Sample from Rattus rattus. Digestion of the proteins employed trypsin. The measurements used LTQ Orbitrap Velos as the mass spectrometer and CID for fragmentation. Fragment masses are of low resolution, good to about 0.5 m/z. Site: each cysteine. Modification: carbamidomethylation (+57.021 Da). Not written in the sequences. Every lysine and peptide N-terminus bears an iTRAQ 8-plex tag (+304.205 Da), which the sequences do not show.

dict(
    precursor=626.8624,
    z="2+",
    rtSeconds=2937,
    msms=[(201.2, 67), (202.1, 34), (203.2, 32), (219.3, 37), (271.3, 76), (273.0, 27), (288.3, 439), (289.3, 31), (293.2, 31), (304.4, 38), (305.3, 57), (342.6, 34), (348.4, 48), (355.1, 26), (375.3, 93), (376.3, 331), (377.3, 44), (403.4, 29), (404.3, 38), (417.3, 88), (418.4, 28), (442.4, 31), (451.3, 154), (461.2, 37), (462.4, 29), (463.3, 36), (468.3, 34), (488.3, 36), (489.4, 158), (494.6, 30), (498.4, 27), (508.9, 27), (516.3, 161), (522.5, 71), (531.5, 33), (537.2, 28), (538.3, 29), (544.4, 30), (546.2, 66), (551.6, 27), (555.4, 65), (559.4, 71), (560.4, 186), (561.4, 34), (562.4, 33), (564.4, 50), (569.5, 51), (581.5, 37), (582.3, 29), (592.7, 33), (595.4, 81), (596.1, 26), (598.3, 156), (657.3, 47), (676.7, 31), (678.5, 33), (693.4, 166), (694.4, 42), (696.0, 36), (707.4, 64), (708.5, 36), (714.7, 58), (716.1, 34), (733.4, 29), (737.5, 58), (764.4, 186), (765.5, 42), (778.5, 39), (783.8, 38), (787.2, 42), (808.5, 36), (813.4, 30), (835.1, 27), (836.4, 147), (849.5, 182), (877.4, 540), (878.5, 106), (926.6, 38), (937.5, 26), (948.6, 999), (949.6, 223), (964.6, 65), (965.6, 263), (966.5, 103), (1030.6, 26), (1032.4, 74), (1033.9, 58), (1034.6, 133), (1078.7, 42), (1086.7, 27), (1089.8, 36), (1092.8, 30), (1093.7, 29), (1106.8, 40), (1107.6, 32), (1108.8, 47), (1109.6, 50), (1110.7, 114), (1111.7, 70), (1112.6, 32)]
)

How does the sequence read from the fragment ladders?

Precursor record: m/z 626.8624 | charge 2+ | neutral mass 1251.710 Da.

y series, read from the C-terminus, beginning at water plus a proton (19.018):
y2 288.3: +269.3 = maybe L/I + R; order not shown
y3 417.3: +129.0 = E
y5 693.4: +276.1 = maybe E + F, or E + M(+15.99), or L/I + Y; order not shown
y6 764.4: +71.0 = A
y7 877.4: +113.0 = L/I
Beyond the last y ion, up to the whole peptide (MH+): 375.3 = A with the terminal +304.21

b ions, from the N-terminus, starting at a proton (1.007):
b1 376.3: +375.3 = A with the terminal +304.21
b2 489.4: +113.1 = L/I
b3 560.4: +71.0 = A
b4 707.4: +147.0 = F
b6 965.6: +258.2 = a gap consistent with E + E
b7 1078.7: +113.1 = L/I
Interval from the last b ion to the full peptide (MH+ less H2O): 156.0 = R

Between the cleavages of b 707.4 and y 417.3, by the precursor mass: 129.0 = E

Peptide: ALAFEELR | calculated mass: 1251.713 Da. Telling L from I takes more than these masses.

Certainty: very high, 99%
Peaks accounted for: [(271.3, "y2-NH3"), (288.3, "y2"), (348.4, "a1"), (376.3, "b1"), (377.3, "b1 isotope"), (417.3, "y3"), (418.4, "y3 isotope"), (489.4, "b2"), (560.4, "b3"), (561.4, "b3 isotope"), (693.4, "y5"), (694.4, "y5 isotope"), (707.4, "b4"), (708.5, "b4 isotope"), (764.4, "y6"), (765.5, "y6 isotope"), (877.4, "y7"), (878.5, "y7 isotope"), (965.6, "b6"), (966.5, "b6 isotope"), (1078.7, "b7")]